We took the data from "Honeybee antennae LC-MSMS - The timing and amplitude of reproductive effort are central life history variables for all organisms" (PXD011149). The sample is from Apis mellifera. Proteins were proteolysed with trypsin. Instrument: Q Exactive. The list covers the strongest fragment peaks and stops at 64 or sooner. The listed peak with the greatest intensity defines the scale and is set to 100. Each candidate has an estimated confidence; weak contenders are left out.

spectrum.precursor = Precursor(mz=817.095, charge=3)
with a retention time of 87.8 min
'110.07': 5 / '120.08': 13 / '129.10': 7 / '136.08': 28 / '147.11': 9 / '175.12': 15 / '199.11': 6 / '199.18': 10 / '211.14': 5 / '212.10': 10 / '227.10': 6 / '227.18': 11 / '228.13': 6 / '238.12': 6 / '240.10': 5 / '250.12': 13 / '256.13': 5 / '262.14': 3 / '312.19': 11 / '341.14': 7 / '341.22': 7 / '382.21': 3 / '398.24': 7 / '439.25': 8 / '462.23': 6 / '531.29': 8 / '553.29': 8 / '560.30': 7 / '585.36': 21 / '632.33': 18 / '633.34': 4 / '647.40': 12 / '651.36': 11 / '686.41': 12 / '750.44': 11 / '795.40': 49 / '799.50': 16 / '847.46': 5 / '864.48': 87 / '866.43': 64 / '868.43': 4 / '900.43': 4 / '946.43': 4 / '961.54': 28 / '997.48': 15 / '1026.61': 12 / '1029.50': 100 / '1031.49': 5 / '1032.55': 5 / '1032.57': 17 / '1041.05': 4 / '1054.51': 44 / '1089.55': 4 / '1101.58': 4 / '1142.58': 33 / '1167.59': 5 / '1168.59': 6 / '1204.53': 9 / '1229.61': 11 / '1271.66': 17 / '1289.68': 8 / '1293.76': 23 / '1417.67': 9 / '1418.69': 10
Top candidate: TPIPEIVNPASTSLYAYTNLER (near certain)
PTMs: none
Molecular formula: C110H173N27O36
Explained intensity: 62%
Backbone bonds with an ion: 15 of 21
Source protein: Vitellogenin (LOC726783, A0A7M7G8T6)
Position in protein: 293-314
Taxon: Apis mellifera
Neutral mass: 2448.263 Da
Fragment matches: {"175.12": "y1", "531.29": "y4", "632.33": "y5", "795.40": "y6", "866.43": "y7", "1029.50": "y8", "1142.58": "y9", "1229.61": "y10", "199.11": "b2", "312.19": "b3", "651.36": "b6", "750.44": "b7", "864.48": "b8", "961.54": "b9", "1032.57": "b10", "847.46": "b8-NH3", "1101.58": "b11-H2O", "1289.68": "b13-H2O", "211.14": "int PI", "212.10": "int NP", "227.10": "int PE", "228.13": "int NL", "238.12": "int PAS-H2O", "256.13": "int PAS", "382.21": "int VNPA", "439.25": "int PEIV", "553.29": "int PEIVN", "136.08": "Y immonium"}